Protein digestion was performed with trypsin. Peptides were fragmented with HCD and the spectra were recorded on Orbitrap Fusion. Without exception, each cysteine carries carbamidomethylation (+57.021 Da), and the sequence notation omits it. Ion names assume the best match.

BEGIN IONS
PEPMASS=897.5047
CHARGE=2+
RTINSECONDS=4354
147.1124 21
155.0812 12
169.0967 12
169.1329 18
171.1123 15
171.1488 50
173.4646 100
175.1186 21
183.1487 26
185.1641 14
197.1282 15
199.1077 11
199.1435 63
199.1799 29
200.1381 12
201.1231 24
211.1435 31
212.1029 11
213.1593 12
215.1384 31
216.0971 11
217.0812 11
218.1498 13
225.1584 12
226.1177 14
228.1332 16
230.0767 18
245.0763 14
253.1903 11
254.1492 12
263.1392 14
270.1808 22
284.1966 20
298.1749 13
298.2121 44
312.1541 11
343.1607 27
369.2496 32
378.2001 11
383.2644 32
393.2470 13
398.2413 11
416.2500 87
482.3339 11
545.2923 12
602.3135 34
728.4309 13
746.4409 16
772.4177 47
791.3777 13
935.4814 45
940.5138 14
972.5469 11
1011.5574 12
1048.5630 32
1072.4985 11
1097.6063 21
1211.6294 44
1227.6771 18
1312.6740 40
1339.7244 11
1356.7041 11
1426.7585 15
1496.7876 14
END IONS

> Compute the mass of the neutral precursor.
1792.995 Da; that is (m/z − 1.00728) times 2.

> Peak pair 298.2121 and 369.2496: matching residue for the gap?
Delta = 71.0375; match: alanine (A) (residue mass 71.0371).

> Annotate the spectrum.
416.2500 -> y4 | 199.1435 -> b2 | 171.1488 -> a2 | 772.4177 -> y8 | 935.4814 -> y9 | 298.2121 -> b3 | 1211.6294 -> y11 | 1312.6740 -> y12 | 602.3135 -> y6 | 1048.5630 -> y10 | 383.2644 -> VVAL internal | 369.2496 -> b4 | 215.1384 -> LT internal | 201.1231 -> y2-NH3 | 270.1808 -> VVA internal | 147.1124 -> y1 | 284.1966 -> VAL internal | 228.1332 -> GIG internal | 746.4409 -> b7 | 171.1123 -> VA internal | 197.1282 -> LT-H2O internal | 1496.7876 -> y14 | 218.1498 -> y2 | 728.4309 -> b7-H2O | 545.2923 -> y5 | 200.1381 -> y2-H2O | 482.3339 -> b5 | 199.1077 -> PT internal | 378.2001 -> y8-NH3^2 | 398.2413 -> y4-H2O

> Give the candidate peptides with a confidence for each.
VVVALTYIYGIGEPTAK
Est. probability: 0.99

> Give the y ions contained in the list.
y1, y2, y4, y5, y6, y8, y9, y10, y11, y12 and y14.

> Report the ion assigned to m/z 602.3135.
m/z 602.3135 is due to y6, that is, the last 6 residues (GEPTAK), charge 1+.

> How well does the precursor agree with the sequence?
Since the calculated m/z is 897.5060, the error works out to -1.5 ppm.